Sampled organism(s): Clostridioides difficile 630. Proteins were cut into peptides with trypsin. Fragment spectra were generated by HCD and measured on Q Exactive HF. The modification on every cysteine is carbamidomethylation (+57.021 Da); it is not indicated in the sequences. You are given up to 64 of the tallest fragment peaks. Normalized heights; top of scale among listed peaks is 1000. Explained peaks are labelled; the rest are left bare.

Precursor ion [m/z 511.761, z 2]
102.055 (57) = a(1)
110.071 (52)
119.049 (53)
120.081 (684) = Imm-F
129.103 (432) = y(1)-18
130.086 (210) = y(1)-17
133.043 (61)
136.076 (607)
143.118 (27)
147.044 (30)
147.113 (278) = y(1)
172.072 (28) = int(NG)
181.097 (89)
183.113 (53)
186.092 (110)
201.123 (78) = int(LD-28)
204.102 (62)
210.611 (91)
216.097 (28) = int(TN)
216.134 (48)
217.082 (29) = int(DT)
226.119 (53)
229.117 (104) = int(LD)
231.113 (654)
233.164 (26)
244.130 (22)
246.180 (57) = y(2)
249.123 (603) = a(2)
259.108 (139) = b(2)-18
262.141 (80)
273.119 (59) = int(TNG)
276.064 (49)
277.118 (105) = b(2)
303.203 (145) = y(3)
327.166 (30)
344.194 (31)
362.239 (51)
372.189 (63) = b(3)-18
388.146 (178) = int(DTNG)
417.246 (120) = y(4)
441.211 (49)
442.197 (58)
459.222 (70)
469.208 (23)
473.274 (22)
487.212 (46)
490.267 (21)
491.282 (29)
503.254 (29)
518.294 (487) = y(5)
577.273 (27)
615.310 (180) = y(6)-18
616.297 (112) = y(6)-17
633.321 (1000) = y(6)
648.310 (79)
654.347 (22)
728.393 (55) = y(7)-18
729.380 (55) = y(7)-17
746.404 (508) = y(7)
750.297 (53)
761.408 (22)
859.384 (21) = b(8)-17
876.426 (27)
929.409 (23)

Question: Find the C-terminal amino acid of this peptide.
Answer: Residue: lysine (K).

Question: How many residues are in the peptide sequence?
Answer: The peptide has 9 residues.

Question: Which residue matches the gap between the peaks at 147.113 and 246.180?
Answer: The two peaks differ by 99.067; this matches valine (V), residue mass 99.068.

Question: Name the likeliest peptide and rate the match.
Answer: EFLDTNGVK
Confidence: 0.99